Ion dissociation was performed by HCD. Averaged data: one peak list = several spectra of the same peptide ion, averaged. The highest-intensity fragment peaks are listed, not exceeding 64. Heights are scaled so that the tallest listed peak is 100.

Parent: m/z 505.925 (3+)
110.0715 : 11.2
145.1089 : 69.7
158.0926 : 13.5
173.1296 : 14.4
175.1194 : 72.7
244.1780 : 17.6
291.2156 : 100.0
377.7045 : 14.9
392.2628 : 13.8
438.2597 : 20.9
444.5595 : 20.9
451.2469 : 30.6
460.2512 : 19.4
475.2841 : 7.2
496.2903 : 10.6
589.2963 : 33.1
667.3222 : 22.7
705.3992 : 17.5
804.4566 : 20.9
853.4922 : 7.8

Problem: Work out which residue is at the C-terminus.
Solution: Lysine, K.

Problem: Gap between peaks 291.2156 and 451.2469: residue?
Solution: Taking the difference yields 160.0313, in agreement with cysteine (C) with carbamidomethylation, residue mass 160.0306.

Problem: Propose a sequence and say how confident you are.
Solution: [iTRAQ4plex]-VSEEFISEC[Carbamidomethyl]K[iTRAQ4plex] - very high

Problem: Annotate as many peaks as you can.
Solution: 145.1089 [intact tag] | 244.1780 [b1] | 291.2156 [y1] | 451.2469 [y2] | 460.2512 [b3] | 589.2963 [b4] | 667.3222 [y4]